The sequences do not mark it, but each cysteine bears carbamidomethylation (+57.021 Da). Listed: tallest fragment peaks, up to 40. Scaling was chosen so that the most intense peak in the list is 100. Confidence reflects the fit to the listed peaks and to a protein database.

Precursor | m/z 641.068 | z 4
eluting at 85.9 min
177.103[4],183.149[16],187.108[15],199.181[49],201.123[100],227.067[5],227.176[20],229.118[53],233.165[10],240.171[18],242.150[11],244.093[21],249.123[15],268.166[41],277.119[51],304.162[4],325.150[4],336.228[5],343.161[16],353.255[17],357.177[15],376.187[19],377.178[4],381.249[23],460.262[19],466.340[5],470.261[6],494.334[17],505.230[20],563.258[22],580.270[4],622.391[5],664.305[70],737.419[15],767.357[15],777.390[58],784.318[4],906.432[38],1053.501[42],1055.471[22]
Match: GPILLQDVQFLDEM(ox)SHFDRER [90%]
Modifications: oxidation on M14; Molecular formula: C112H173N31O36S; Calculated mass: 2560.2380 Da; Matched intensity: 18%; Backbone bonds with an ion: 7 of 20; Order not fixed by the main ion series: G1-I3, V8-D18, E20-R21
Fragment assignments: 268.17 = b3+, 381.25 = b4+, 460.26 = y3+, 240.17 = a3+, 353.26 = a4+, 494.33 = b5+, 737.42 = b7+, 466.34 = a5+, 622.39 = b6+, 304.16 = y2+

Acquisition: Digestion of the proteins employed trypsin. For these measurements the instrument was Q Exactive.